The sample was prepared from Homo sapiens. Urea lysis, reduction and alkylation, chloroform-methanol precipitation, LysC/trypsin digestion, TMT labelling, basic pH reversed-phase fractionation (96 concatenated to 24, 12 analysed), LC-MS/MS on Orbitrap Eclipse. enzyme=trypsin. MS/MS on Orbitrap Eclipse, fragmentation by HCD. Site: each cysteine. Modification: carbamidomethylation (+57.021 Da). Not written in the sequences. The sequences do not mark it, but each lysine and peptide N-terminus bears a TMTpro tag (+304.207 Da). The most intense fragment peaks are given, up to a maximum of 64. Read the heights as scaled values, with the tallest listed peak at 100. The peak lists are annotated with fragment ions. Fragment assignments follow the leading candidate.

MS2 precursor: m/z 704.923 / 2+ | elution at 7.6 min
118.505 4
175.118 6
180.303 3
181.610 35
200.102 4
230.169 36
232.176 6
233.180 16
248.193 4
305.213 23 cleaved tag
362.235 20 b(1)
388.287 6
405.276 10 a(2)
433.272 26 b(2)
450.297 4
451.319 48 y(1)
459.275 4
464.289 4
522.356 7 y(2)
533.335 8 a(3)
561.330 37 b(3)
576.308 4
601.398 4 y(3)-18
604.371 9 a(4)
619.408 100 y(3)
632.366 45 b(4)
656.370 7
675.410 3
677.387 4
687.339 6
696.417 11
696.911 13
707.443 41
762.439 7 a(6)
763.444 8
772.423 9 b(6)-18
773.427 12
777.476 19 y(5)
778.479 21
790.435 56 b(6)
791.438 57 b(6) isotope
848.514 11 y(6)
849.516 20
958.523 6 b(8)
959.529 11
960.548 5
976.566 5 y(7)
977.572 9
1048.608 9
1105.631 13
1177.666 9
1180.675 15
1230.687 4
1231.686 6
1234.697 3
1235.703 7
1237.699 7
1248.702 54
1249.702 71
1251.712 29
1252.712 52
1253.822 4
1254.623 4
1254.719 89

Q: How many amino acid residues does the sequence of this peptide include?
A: Peptide length = 9 residues.

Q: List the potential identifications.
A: GAQAASPAK
Confidence: high

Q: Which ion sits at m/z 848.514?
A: It is y(6) at m/z 848.514: the last 6 residues (AASPAK), charge 1+.

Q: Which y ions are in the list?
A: y1, y2, y3, y5, y6 and y7.

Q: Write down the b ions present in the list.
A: b1, b2, b3, b4, b6 and b8.

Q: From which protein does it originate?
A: Tyrosine-protein phosphatase non-receptor type 1 (PTPN1, P18031), residues 381 to 389.